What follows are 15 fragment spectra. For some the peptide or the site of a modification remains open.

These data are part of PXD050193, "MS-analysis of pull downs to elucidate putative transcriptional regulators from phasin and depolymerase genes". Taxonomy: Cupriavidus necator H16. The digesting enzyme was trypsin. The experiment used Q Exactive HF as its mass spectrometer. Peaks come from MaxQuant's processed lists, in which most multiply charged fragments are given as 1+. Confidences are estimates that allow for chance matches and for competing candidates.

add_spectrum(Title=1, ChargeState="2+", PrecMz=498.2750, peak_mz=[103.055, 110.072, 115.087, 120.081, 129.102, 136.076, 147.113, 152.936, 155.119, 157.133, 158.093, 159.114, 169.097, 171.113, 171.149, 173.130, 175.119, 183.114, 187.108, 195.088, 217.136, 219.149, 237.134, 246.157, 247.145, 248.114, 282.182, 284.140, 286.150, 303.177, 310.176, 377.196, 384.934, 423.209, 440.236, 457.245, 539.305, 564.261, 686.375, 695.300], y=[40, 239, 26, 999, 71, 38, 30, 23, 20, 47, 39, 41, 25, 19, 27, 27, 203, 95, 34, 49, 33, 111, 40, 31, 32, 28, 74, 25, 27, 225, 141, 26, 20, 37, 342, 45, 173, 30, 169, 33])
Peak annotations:
110.072  imm. H
120.081  imm. F
158.093  y1-NH3
175.119  y1
183.114  a2
195.088  int HG
219.149  int VF-CO
237.134  int VH
246.157  y2
247.145  int VF
282.182  a3
286.150  y3-NH3
303.177  y3
310.176  b3
423.209  y4-NH3
440.236  y4
457.245  b4
539.305  y5
686.375  y6
Interpretation: [Gln->pyro-Glu]-QVVFVHGAR
Probability: 99%
Precursor error: +0.6 ppm
Share of listed intensity explained: 82%
Backbone bonds with an ion: 6 of 8

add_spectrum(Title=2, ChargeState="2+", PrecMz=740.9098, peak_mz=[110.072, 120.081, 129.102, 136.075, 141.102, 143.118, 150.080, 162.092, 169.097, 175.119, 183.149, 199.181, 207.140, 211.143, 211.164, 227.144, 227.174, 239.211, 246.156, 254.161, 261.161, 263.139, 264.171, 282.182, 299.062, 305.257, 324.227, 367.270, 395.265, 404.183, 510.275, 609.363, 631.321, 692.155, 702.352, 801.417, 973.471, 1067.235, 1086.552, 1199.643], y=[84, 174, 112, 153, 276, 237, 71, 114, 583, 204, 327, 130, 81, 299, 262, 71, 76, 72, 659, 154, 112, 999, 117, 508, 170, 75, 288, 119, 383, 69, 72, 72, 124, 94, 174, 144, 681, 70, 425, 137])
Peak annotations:
141.102  a2
169.097  b2
175.119  y1
183.149  int PI-CO
199.181  int IL-CO
211.143  int PI
227.174  int IL
246.156  y2
264.171  b3-H2O
282.182  b3
324.227  int PIL
367.270  a4
395.265  b4
609.363  int PILLGD
631.321  y7
702.352  y8
801.417  y9
973.471  y11
1086.552  y12
1199.643  y13
Interpretation: APILLGDVAAAAGDAR
Probability: 99%
Precursor error: +0.3 ppm
Share of listed intensity explained: 64%
Backbone bonds with an ion: 9 of 15

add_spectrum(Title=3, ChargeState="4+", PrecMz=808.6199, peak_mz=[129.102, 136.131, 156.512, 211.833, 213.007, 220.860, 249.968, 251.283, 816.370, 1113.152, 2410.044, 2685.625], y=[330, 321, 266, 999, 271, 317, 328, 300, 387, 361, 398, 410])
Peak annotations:
816.370  b8
Interpretation: KTDGEVADPNSEIAFTMQTPEYC[Carbamidomethyl]KNETR
Probability: 60%

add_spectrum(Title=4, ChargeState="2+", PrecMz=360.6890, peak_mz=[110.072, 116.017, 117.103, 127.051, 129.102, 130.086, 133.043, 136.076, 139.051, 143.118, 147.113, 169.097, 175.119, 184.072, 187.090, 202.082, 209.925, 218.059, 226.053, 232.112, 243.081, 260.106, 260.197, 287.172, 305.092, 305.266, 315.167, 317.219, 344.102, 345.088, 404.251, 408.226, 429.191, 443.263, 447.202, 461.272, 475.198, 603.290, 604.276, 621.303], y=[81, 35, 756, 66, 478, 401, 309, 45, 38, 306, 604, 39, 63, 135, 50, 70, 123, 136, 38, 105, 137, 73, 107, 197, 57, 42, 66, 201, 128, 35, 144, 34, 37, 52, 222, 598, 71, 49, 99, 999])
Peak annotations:
129.102  y1-H2O
130.086  y1-NH3
133.043  imm. C(cam)
147.113  y1
184.072  int GSG-H2O
202.082  int GSG
218.059  int C[Carbamidomethyl]G
232.112  a2
260.106  b2
260.197  y2
305.092  int C[Carbamidomethyl]GS
315.167  int GSGL
317.219  y3
404.251  y4
443.263  y5-H2O
461.272  y5
603.290  y6-H2O
604.276  y6-NH3
621.303  y6
Interpretation: VC[Carbamidomethyl]GSGLK
Probability: 99%
Precursor error: -0.2 ppm
Share of listed intensity explained: 65%
Backbone bonds with an ion: 6 of 6

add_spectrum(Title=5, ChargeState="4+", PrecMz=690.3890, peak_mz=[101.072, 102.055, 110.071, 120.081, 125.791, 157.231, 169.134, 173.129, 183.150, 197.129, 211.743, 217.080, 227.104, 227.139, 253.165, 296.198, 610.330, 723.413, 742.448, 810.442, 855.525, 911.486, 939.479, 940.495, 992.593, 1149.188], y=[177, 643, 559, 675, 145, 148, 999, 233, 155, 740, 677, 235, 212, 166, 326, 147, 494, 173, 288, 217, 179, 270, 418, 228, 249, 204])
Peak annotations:
102.055  imm. E
110.071  imm. H
120.081  imm. F
253.165  b2-NH3
610.330  b5
723.413  b6
742.448  y6
810.442  b7
855.525  y7
911.486  a8
939.479  b8
992.593  y8
Interpretation: LRPNEISEPVVTQFGVHLIQVLNR
Probability: 90%
Precursor error: -0.8 ppm
Share of listed intensity explained: 50%
Backbone bonds with an ion: 7 of 23

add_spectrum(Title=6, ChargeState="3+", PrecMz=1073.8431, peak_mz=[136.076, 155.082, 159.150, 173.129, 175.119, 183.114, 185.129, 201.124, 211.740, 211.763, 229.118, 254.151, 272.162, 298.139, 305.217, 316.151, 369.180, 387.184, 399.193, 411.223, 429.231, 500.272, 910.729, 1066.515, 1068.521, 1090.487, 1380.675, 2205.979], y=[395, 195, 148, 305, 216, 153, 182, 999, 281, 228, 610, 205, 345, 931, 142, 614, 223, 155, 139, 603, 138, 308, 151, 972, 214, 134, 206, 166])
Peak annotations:
136.076  imm. Y
155.082  int PG
175.119  y1
185.129  int LA
201.124  a2
229.118  b2
254.151  int PGV
272.162  int SLA
298.139  b3-H2O
316.151  b3
399.193  y7++
411.223  b4-H2O
429.231  b4
500.272  b5
1066.515  y10
1380.675  y13
Interpretation: DLSLAYSPGVAYAC[Carbamidomethyl]EEIAKDPATAAEYTSR
Probability: 90%
Precursor error: -0.1 ppm
Share of listed intensity explained: 75%
Backbone bonds with an ion: 8 of 29

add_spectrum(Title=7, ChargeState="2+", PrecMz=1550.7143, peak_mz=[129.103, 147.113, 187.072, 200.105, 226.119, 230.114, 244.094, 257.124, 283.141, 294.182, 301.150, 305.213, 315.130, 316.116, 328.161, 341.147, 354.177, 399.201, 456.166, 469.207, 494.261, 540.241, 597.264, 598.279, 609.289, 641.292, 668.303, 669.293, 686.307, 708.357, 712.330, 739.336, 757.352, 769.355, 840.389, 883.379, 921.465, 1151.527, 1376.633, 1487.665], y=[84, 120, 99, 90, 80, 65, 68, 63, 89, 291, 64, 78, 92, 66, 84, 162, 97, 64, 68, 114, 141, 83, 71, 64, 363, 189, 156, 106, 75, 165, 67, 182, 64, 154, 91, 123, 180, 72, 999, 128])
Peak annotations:
129.103  y1-H2O
147.113  y1
187.072  int GE
200.105  int QA
226.119  int QP
230.114  a3
244.094  int QD
257.124  int QQ
294.182  y2
301.150  int GATA
315.130  b4
316.116  int DAE
328.161  int QQA
341.147  int PQD
354.177  int QPQ
469.207  b6-H2O
494.261  y4
540.241  b7-H2O
597.264  b8-H2O
609.289  y5
668.303  b9-H2O
686.307  b9
708.357  y6
739.336  b10-H2O
757.352  b10
921.465  y8
1151.527  y10
1376.633  y12
1487.665  y13-NH3
Interpretation: AGEGATAGAAAGAGAAGGQQAQPQDDNVVDAEFK
Probability: 90%
Precursor error: +0.3 ppm
Share of listed intensity explained: 80%
Backbone bonds with an ion: 11 of 33

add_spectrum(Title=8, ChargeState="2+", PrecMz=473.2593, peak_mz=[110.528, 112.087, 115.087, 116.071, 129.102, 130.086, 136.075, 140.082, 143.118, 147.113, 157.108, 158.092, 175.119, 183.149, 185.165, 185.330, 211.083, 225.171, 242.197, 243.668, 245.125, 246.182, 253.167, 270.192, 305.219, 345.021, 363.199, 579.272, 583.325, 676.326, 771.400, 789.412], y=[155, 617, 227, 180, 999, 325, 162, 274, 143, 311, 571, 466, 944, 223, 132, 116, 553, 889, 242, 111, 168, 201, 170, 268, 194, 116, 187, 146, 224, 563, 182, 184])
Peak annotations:
112.087  imm. R-NH3
157.108  y1-H2O
158.092  y1-NH3
175.119  y1
242.197  a2
245.125  y2-NH3
253.167  b2-NH3
270.192  b2
363.199  y3
579.272  y5
583.325  b5
676.326  y6
771.400  b7
789.412  y7
Interpretation: RLPSETSR
Probability: 99%
Precursor error: +0.1 ppm
Share of listed intensity explained: 48%
Backbone bonds with an ion: 5 of 7

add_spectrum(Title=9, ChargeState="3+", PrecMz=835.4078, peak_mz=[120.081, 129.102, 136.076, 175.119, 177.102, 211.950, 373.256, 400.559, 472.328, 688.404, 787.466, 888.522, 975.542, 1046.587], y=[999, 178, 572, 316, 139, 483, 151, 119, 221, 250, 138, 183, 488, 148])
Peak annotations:
120.081  imm. F
136.076  imm. Y
175.119  y1
373.256  y3
472.328  y4
688.404  y6
787.466  y7
888.522  y8
975.542  y9
1046.587  y10
Interpretation: M[Oxidation]DNKLNTYGFGNSASTVTDVVVR
Probability: 90%
Precursor error: +0.1 ppm
Share of listed intensity explained: 79%
Backbone bonds with an ion: 8 of 22

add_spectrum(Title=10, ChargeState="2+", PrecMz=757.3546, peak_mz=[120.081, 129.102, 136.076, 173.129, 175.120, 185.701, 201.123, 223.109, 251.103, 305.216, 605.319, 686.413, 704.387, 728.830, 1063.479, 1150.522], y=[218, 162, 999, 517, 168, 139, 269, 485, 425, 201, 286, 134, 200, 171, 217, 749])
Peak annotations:
136.076  imm. Y
173.129  int SI-CO
175.120  y1
201.123  int SI
223.109  a2
251.103  b2
605.319  y5
704.387  y6
1063.479  y9
1150.522  y10
Interpretation: YSISDEDVTELSR
Probability: 99%
Precursor error: +0.2 ppm
Share of listed intensity explained: 81%
Backbone bonds with an ion: 6 of 12

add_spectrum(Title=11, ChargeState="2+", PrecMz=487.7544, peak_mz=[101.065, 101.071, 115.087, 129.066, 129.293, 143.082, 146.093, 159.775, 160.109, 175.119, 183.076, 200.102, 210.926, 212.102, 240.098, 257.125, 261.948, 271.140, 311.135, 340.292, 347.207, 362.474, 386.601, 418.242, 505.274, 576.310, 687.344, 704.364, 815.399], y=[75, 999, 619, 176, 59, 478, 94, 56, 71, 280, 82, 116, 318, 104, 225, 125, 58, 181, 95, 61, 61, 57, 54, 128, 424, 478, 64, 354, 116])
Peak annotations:
101.071  imm. Q
115.087  a2
143.082  b2
175.119  y1
200.102  int AQ
257.125  int QQ
271.140  b3
347.207  y3
418.242  y4
505.274  y5
576.310  y6
687.344  y7-NH3
704.364  y7
815.399  y8-NH3
Interpretation: AAQQASATAR
Probability: 99%
Precursor error: +0.1 ppm
Share of listed intensity explained: 74%
Backbone bonds with an ion: 7 of 9

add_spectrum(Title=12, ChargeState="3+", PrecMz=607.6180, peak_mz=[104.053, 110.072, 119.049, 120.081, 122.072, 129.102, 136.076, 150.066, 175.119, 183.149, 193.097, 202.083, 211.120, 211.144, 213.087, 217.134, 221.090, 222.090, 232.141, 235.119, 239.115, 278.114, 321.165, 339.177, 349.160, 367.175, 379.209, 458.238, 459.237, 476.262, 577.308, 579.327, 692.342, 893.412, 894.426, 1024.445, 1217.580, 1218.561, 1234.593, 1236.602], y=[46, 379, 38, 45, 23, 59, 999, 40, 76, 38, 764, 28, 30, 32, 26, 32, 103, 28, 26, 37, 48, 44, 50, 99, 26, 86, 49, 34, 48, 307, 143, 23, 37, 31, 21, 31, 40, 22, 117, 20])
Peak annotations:
104.053  imm. M
110.072  imm. H
120.081  imm. F
136.076  imm. Y
175.119  y1
183.149  int PL-CO
193.097  a2
202.083  int SN
211.120  int TH-CO
211.144  int PL
221.090  b2
232.141  y2
235.119  int HP
239.115  int TH
278.114  b3
367.175  int GATH
379.209  y3
459.237  y4-NH3
476.262  y4
577.308  y5
692.342  y6
893.412  y8
1024.445  y9
1234.593  y11
Interpretation: GYGATHPLMSNDTPFGR
Probability: 99%
Precursor error: +0.6 ppm
Share of listed intensity explained: 86%
Backbone bonds with an ion: 11 of 16

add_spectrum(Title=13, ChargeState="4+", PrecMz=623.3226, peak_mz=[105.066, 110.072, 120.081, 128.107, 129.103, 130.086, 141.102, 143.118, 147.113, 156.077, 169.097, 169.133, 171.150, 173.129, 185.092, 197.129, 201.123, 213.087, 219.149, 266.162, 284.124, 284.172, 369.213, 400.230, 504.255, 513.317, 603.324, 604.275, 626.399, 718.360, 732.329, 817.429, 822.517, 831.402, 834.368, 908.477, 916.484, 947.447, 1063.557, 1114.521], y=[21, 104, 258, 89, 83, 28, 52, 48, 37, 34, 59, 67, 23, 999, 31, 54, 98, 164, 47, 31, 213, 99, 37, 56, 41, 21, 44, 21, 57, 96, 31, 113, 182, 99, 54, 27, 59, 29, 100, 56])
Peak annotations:
110.072  imm. H
120.081  imm. F
129.103  y1-H2O
130.086  y1-NH3
147.113  y1
169.133  int VP-CO
173.129  a2
185.092  int PD-CO
197.129  int VP
201.123  b2
213.087  int PD
266.162  y2-H2O
284.124  int PDA
284.172  y2
504.255  y4
603.324  y5
916.484  y8
1063.557  y9
Interpretation: SIGGIKDM[Oxidation]GGVPDAIFVVDVGYHK
Probability: 90%
Precursor error: -0.5 ppm
Share of listed intensity explained: 67%
Backbone bonds with an ion: 7 of 23

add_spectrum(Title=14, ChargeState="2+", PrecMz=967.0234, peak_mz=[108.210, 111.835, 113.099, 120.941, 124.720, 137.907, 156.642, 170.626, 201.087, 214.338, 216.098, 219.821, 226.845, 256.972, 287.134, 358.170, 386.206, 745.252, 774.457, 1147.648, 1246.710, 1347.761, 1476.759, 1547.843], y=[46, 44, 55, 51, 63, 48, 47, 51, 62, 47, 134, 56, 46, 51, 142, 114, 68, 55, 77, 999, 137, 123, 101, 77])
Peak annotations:
201.087  int AE
216.098  int TN
287.134  int ASGA
386.206  b5
774.457  y7
1147.648  y10
1246.710  y11
1347.761  y12
1547.843  y14
Interpretation: VASGAAETVPYITVTNLAR
Probability: 90%
Precursor error: +0.3 ppm
Share of listed intensity explained: 68%
Backbone bonds with an ion: 5 of 18

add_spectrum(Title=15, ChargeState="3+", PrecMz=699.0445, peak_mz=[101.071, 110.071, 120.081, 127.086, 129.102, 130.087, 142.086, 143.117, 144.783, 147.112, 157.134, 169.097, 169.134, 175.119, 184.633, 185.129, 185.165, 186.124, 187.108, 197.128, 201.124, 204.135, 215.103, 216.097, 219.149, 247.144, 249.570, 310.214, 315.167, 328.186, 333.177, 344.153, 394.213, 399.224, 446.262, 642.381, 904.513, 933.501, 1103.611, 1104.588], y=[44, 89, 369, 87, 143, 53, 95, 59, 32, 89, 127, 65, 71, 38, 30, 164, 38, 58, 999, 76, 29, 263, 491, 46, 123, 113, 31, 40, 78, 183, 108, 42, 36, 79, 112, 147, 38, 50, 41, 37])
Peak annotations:
101.071  imm. Q
110.071  imm. H
120.081  imm. F
129.102  y1-H2O
130.087  y1-NH3
147.112  y1
157.134  int IA-CO
169.134  int PV-CO
185.129  int IA
186.124  y2-H2O
187.108  a2
197.128  int PV
201.124  int LS
204.135  y2
215.103  b2
216.097  int SQ
310.214  int PVL
315.167  y3-H2O
328.186  b3
333.177  y3
399.224  b4
446.262  y4
642.381  y6
933.501  y9
1103.611  y11
Interpretation: DVIALSQQHGISGFPVLEGK
Probability: 99%
Precursor error: +0.3 ppm
Share of listed intensity explained: 82%
Backbone bonds with an ion: 10 of 19